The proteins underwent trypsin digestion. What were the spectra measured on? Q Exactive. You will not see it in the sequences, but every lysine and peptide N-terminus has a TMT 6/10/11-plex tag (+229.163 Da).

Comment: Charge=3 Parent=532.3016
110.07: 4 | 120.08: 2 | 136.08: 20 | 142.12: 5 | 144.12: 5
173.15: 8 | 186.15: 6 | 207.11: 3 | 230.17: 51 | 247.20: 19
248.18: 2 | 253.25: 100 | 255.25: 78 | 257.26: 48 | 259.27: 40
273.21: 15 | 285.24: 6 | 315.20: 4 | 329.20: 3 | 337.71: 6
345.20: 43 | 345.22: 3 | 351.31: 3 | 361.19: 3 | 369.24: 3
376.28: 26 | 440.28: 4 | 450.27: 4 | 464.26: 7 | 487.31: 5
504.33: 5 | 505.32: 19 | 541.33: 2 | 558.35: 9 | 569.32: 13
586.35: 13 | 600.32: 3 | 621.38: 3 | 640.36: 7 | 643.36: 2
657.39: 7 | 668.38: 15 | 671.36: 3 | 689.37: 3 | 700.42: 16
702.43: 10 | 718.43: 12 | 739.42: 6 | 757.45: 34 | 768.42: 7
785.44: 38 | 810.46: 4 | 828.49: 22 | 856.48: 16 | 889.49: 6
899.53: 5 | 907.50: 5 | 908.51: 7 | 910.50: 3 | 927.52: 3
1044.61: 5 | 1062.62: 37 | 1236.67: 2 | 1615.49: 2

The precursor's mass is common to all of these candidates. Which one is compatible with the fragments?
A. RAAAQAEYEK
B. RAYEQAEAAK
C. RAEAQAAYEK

Best fit: C
The b and y ion matches total 5 for A, 2 for B and 12 for C.

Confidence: very high
Ion assignments: {"y1": 376.28, "y2": 505.32, "y3": 668.38, "y4": 739.42, "y5": 810.46, "b3": 586.35, "b4": 657.39, "b4^2+": 329.20, "b5": 785.44, "b6": 856.48, "b7": 927.52, "b7^2+": 464.26, "y2-H2O": 487.31, "b2-NH3": 440.28, "b3-NH3": 569.32, "b4-NH3": 640.36, "b5-NH3": 768.42, "b7-NH3": 910.50, "a3": 558.35, "a5": 757.45, "a6": 828.49, "a7": 899.53, "imm. Y": 136.08, "intact tag": 230.17}